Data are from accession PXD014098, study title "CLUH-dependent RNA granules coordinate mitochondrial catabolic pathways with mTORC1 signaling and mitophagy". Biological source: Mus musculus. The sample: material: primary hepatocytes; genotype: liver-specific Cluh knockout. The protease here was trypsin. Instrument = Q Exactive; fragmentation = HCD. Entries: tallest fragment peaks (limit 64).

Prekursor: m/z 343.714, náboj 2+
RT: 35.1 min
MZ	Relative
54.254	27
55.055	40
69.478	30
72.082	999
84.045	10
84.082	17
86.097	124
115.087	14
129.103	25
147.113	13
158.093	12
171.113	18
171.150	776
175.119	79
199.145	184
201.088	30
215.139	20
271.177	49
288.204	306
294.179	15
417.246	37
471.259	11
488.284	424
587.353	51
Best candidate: VVGNGIK (0.80) / another sequence or form (0.20)
Assigned peaks: imm. V at 72.082, imm. K-NH3 at 84.082, imm. L/I at 86.097, y1-H2O at 129.103, y1 at 147.113, internal GI at 171.113, a2 at 171.150, b2 at 199.145, y6++ at 294.179, y5-NH3 at 471.259, y5 at 488.284, y6 at 587.353